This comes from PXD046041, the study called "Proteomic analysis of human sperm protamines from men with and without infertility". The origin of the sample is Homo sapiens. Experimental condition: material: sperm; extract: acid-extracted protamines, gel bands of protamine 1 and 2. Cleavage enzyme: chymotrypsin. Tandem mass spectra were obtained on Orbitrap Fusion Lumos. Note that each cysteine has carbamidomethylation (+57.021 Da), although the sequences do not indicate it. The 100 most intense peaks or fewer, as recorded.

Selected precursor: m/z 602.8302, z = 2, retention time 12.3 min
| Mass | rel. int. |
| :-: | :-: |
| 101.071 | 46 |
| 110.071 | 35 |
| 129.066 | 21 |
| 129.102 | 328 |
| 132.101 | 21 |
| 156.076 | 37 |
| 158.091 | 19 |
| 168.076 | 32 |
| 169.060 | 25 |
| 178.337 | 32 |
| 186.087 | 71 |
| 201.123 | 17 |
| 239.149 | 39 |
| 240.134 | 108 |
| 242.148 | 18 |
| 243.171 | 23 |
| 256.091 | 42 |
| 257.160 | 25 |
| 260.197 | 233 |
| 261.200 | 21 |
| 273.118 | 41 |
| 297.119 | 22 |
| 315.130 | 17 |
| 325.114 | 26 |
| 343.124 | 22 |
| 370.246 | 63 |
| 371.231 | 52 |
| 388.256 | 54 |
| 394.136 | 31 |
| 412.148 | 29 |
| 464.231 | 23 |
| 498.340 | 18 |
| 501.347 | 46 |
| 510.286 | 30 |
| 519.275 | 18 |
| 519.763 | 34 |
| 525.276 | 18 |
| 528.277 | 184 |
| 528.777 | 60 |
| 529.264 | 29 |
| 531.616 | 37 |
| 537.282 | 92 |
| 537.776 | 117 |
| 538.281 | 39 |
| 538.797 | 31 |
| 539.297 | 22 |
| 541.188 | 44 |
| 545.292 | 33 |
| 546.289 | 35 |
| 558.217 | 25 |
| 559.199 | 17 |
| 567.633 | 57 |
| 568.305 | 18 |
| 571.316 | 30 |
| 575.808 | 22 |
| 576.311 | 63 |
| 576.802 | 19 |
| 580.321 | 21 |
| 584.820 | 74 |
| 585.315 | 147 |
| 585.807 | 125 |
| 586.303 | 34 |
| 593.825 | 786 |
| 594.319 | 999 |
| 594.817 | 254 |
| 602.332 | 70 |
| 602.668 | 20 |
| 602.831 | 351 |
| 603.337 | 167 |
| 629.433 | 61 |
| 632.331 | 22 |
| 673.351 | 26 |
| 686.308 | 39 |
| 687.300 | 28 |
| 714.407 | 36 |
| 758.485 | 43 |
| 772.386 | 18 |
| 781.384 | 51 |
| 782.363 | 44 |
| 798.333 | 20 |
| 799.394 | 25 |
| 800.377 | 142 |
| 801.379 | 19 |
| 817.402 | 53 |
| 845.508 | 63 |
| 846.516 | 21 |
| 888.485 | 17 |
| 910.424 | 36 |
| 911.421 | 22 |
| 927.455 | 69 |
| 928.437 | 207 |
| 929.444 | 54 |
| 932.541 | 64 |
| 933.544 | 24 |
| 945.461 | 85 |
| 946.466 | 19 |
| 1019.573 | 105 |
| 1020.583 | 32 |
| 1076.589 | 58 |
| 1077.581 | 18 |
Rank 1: QGSSSEKIQKL (0.99)
Calculated mass: 1203.6459 Da
Precursor error: -0.1 ppm
Share of listed intensity explained: 70%
Bond coverage: 10 of 10
Observed mass: 1203.646 Da
Specificity: one end was not made by the enzyme
Order taken from the database: none
What each peak is: [(101.07, "a1+"), (132.10, "y1+"), (158.09, "a2+"), (168.08, "b2-H2O+"), (169.06, "b2-NH3+"), (186.09, "b2+"), (242.15, "int. IQ"), (243.17, "y2-NH3+"), (256.09, "b3-NH3+"), (257.16, "int. QK"), (260.20, "y2+"), (261.20, "y2+ M+1"), (273.12, "b3+"), (343.12, "b4-NH3+"), (370.25, "y3-H2O+"), (371.23, "y3-NH3+"), (388.26, "y3+"), (464.23, "b9-H2O++"), (498.34, "int. KIQK"), (501.35, "y4+"), (510.29, "y9++"), (528.28, "b10-H2O++"), (528.78, "b10-H2O++ M+1"), (537.28, "b10++"), (538.80, "y10++"), (539.30, "y10++ M+1"), (558.22, "b6-H2O+"), (559.20, "b6-NH3+"), (593.83, "parent-H2O++"), (594.32, "parent-NH3++"), (594.82, "parent-NH3++ M+1"), (602.83, "parent++"), (603.34, "parent++ M+1"), (629.43, "y5+"), (686.31, "b7-H2O+"), (687.30, "b7-NH3+"), (758.49, "y6+"), (799.39, "b8-H2O+"), (800.38, "b8-NH3+"), (801.38, "b8-NH3+ M+1"), (817.40, "b8+"), (845.51, "y7+"), (846.52, "y7+ M+1"), (927.46, "b9-H2O+"), (928.44, "b9-NH3+"), (929.44, "b9-NH3+ M+1"), (932.54, "y8+"), (933.54, "y8+ M+1"), (945.46, "b9+"), (946.47, "b9+ M+1"), (1019.57, "y9+"), (1020.58, "y9+ M+1"), (1076.59, "y10+")]